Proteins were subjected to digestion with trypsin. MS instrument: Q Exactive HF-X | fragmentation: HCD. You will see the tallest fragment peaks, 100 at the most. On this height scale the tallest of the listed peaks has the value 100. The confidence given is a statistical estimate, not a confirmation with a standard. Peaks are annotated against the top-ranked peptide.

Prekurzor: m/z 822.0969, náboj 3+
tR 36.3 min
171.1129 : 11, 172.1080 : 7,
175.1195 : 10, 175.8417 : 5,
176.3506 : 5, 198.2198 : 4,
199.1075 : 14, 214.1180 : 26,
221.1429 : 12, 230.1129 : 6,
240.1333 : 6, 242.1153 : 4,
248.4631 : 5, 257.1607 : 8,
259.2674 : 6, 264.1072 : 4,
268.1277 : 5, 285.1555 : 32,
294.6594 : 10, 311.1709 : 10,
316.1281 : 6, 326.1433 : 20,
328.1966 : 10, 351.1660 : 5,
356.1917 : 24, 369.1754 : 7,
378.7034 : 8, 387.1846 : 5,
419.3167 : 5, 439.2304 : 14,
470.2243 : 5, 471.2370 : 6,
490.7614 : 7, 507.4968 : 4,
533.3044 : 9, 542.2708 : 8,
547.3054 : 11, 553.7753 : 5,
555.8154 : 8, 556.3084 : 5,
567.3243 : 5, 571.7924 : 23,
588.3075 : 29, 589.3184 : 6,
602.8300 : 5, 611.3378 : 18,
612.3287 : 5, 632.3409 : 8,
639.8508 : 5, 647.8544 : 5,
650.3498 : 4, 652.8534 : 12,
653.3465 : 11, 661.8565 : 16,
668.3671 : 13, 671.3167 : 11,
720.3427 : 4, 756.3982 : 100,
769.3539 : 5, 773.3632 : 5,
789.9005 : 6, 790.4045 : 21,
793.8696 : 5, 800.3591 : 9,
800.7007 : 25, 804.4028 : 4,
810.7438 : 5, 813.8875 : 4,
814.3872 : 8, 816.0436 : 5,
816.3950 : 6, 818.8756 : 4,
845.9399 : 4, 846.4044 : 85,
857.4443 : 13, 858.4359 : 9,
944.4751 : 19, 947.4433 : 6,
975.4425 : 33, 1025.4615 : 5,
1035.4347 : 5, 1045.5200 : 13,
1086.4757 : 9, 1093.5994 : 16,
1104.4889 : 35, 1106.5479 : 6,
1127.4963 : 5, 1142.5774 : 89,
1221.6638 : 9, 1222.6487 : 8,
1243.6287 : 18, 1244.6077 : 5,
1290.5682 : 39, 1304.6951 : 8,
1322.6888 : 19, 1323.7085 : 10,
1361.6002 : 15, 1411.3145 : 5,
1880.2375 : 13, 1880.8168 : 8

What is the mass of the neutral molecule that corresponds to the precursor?
The value is 2463.269 Da, the product of (m/z − 1.00728) and 3.

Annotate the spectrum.
y1 +R at 175.1195, y6 at 588.3075, y6++ at 294.6594, y8 +PA at 756.3982, y8++ at 378.7034, y9 +T at 857.4443, y10 +S at 944.4751, y11 +T at 1045.5200, y12 +P at 1142.5774, y12++ at 571.7924, y13 +T at 1243.6287, b3 +STH at 326.1433, b4 +L at 439.2304, b5 +K at 567.3243, b6 +T at 668.3671, b10++ at 490.7614, b11 +L at 1093.5994, b11++ at 547.3054, b12 +Q at 1221.6638, b12++ at 611.3378, b13 +T at 1322.6888, b13++ at 661.8565, b6-H2O at 650.3498, b12-NH3++ at 602.8300, b13-H2O at 1304.6951, b13-H2O++ at 652.8534, b13-NH3++ at 653.3465, b17-H2O++ at 845.9399, internal-GL at 171.1129, internal-TP at 199.1075, internal-QT at 230.1129, internal-PGS at 242.1153, internal-TPTS at 387.1846

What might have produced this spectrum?
STHLKTPASGLQTPTSTPAPGSATR, probability 0.99

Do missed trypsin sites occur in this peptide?
It contains 1, located after K5.

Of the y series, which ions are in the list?
y1, y6, y8, y9, y10, y11, y12 and y13.